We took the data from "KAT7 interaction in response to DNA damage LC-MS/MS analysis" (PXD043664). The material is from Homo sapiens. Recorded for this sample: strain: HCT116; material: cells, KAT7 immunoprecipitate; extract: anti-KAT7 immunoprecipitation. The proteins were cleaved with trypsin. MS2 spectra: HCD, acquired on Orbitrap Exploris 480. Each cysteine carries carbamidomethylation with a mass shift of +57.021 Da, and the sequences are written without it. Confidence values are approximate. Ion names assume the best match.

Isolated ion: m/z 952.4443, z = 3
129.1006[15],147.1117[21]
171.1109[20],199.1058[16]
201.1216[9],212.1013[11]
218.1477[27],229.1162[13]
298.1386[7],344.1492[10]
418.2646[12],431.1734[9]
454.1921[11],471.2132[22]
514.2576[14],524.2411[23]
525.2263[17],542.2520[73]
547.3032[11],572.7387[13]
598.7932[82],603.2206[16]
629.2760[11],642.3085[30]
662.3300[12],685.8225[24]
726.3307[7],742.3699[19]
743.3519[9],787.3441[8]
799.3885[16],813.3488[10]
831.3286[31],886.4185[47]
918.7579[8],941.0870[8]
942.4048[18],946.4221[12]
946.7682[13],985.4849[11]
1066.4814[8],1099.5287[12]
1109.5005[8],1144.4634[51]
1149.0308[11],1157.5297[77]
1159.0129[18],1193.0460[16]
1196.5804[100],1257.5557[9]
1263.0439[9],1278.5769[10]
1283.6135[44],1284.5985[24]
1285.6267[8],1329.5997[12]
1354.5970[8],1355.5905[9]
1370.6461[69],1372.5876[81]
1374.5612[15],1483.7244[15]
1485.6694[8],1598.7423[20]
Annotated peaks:
| m/z | ion |
|---|---|
| 147.1117 | y(1) +K |
| 218.1477 | y(2) +A |
| 418.2646 | y(4) +SI |
| 547.3032 | y(5) +E |
| 662.3300 | y(6) +D |
| 799.3885 | y(7) +H |
| 886.4185 | y(8) +S |
| 985.4849 | y(9) +V |
| 1099.5287 | y(10) +N |
| 1196.5804 | y(11) +P |
| 598.7932 | y(11)(2+) |
| 1283.6135 | y(12) +S |
| 642.3085 | y(12)(2+) |
| 1370.6461 | y(13) +S |
| 685.8225 | y(13)(2+) |
| 1483.7244 | y(14) +I |
| 742.3699 | y(14)(2+) |
| 1598.7423 | y(15) +D |
| 1157.5297 | y(22)(2+) |
| 1193.0460 | y(23)(2+) +A |
| 1278.5769 | y(25)(2+) +GN |
| 918.7579 | y(27)(3+) +PT |
| 199.1058 | b(2) +TP |
| 471.2132 | b(5) +TGN |
| 542.2520 | b(6) +A |
| 726.3307 | b(8) +PS |
| 942.4048 | b(10) +SE |
| 1144.4634 | b(12) +SD |
| 1257.5557 | b(13) +I |
| 1372.5876 | b(14) +D |
| 1485.6694 | b(15) +I |
| 1263.0439 | b(25)(2+) |
| 129.1006 | y(1)-H2O |
| 201.1216 | y(2)-NH3 |
| 454.1921 | b(5)-NH3 |
| 524.2411 | b(6)-H2O |
| 525.2263 | b(6)-NH3 |
| 171.1109 | a(2) |
| 514.2576 | a(6) |
| 946.4221 | parent-H2O(3+) |
| 946.7682 | parent-NH3(3+) |
| 212.1013 | int. PN |
| 229.1162 | int. DI |
| 431.1734 | int. SDID |
| 603.2206 | int. PSSESD |
Candidate: TPTGNAPSSESDIDISSPNVSHDESIAK (confidence 95%)
Mods: none | Theoretical neutral mass: 2854.3105 Da | Error: +0.2 ppm | Explained intensity: 83% | Bond coverage: 23 of 27 | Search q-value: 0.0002 | Precursor neutral mass: 2854.311 Da